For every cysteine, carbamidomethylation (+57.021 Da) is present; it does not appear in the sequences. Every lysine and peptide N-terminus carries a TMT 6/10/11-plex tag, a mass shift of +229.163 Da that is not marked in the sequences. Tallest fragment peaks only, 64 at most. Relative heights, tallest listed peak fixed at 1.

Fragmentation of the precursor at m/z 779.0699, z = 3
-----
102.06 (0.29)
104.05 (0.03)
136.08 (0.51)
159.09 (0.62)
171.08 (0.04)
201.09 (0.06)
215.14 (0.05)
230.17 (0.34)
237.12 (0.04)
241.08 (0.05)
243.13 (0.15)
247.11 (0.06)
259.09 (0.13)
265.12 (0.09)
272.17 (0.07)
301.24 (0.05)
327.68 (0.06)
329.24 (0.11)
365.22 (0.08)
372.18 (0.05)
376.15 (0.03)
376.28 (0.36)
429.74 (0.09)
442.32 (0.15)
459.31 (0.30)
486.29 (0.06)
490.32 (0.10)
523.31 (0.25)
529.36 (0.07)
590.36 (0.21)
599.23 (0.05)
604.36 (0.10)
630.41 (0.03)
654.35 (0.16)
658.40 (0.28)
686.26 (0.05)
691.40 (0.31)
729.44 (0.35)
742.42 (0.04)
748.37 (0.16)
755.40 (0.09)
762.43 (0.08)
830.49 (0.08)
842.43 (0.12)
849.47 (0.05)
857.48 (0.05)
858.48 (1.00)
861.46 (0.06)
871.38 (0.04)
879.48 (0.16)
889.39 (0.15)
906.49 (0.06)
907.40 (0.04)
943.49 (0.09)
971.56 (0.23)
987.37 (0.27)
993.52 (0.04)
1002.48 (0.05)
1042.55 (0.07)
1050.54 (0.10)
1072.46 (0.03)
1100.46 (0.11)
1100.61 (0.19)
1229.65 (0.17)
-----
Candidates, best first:
#1 VISEAELEEYTSTMM[Oxidation]K - confident
Formula: C95[13C]8H169N19[15N]2O35S2
Calculated monoisotopic mass: 2334.1740 Da
Precursor mass error: +5.9 ppm
Share of listed intensity explained: 72%
Protein match: Secretagogin (Scgn, F1LN07)
Protein positions: 144-159
Precursor neutral mass: 2334.188 Da
Order taken from the database: none
Peaks accounted for:
y1 +K: 376.28
y2 +M[Oxidation]: 523.31
y3 +M: 654.35
y3++: 327.68
y4 +T: 755.40
y5 +S: 842.43
y6 +T: 943.49
b1 +V: 329.24
b2 +I: 442.32
b3 +S: 529.36
b4 +E: 658.40
b5 +A: 729.44
b6 +E: 858.48
b7 +L: 971.56
b8 +E: 1100.61
b9 +E: 1229.65
y2-CH4SO: 459.31
y3-CH4SO: 590.36
y4-CH4SO: 691.40
y6-CH4SO: 879.48
y7-CH4SO: 1042.55
a1: 301.24
a4: 630.41
a6: 830.49
internal EA: 201.09
internal EL-CO: 215.14
internal YT-CO: 237.12
internal EE-H2O: 241.08
internal EL: 243.13
internal YT-H2O: 247.11
internal EE: 259.09
internal YT: 265.12
internal ELE: 372.18
imm. E: 102.06
imm. M: 104.05
imm. Y: 136.08
intact tag: 230.17

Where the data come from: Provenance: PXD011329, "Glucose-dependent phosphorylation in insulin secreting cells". The sample was obtained from Rattus norvegicus. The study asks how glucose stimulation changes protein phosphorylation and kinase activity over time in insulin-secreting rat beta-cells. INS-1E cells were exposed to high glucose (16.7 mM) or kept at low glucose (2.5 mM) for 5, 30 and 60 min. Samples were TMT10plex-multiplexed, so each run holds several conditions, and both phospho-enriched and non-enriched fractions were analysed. Sample conditions: strain: INS-1E; material: cell lysate; medium: Krebs-Ringer bicarbonate HEPES buffer; extract: TiO2 phosphopeptide-enriched; multiplexed conditions: high glucose 16.7 mM and low glucose 2.5 mM at 5, 30 and 60 min. Enzyme used for proteolysis: trypsin. The mass spectrometer used for acquisition was LTQ Orbitrap Elite.